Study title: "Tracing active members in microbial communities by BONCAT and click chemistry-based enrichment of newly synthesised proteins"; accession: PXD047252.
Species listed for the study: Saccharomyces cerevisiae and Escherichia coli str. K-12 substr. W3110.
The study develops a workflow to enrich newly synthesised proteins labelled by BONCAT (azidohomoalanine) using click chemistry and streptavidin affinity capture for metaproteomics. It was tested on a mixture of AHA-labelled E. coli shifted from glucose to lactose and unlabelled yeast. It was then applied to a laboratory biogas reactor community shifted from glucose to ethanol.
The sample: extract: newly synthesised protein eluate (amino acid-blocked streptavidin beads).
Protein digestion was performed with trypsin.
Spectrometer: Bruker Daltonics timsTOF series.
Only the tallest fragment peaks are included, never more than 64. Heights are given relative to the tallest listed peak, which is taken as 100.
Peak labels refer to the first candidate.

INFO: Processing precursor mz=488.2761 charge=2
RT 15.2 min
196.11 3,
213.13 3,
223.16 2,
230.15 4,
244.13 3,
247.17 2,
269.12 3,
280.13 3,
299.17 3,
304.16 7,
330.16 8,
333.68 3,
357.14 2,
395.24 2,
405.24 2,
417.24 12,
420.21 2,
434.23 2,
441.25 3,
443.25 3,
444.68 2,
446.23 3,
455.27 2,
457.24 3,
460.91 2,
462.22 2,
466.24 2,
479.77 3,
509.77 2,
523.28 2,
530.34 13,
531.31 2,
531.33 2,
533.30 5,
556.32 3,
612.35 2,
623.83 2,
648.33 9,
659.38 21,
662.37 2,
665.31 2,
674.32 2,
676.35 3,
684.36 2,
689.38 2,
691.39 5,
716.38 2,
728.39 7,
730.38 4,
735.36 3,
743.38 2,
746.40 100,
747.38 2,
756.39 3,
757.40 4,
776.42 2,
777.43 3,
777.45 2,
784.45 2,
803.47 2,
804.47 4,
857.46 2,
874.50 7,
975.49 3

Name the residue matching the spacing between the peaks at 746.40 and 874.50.
The observed gap, 128.10, agrees with the residue mass of lysine (K), 128.09.

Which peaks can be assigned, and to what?
  304.16 y2 +ER
  417.24 y3 +I
  530.34 y4 +L
  659.38 y5 +E
  746.40 y6 +S
  874.50 y7 +K
  230.15 b2 +TK
  446.23 b4 +SE
  728.39 y6-H2O
  857.46 y7-NH3
  213.13 b2-NH3
  299.17 b3-H2O
  479.77 precursor-NH3²⁺
  330.16 internal-SEL
  443.25 internal-SELI

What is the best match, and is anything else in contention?
TKSELIER
Confidence in the match: 99%
Not ruled out: -

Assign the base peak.
mz=746.40; ion=y6; description=the last 6 residues (SELIER), charge 1+

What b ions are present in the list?
b2 and b4.